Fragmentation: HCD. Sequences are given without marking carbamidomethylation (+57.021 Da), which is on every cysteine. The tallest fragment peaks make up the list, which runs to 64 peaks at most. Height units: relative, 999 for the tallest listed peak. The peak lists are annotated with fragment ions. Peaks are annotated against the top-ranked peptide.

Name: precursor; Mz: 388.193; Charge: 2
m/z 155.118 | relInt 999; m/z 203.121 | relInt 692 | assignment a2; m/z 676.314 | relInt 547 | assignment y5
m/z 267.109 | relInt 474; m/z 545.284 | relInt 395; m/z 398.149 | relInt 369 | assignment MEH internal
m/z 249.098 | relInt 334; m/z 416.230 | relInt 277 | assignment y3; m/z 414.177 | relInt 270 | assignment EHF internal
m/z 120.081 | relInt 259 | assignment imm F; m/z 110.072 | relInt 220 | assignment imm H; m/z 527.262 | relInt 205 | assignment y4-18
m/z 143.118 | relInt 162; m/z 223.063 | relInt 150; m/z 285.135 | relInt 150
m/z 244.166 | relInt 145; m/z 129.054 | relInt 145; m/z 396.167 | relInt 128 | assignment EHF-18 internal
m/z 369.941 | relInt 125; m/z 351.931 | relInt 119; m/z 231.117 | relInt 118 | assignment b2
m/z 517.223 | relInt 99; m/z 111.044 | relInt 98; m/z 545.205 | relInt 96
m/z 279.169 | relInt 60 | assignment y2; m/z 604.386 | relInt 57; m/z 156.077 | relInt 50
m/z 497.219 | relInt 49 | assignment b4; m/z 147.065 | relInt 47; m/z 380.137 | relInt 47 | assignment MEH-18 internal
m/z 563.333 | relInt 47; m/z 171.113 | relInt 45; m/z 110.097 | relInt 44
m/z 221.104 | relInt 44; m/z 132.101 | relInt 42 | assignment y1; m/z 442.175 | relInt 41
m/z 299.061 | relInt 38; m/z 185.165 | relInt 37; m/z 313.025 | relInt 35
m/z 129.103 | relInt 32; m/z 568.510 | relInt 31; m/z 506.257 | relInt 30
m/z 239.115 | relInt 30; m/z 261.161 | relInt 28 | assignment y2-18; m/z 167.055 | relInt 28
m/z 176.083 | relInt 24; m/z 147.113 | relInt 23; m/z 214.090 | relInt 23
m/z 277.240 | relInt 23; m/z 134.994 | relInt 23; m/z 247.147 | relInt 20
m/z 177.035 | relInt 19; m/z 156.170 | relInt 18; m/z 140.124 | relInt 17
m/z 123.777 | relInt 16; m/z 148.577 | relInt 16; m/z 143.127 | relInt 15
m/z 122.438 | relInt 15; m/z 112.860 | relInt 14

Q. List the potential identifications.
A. VMEHFI (confidence 0.95)

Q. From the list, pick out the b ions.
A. b2 and b4.

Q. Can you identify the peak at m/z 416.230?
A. m/z 416.230 is y3: the last 3 residues (HFI), charge 1+.

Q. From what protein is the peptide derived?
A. Endoplasmic reticulum chaperone BiP (HSPA5, P11021), residues 262 to 267.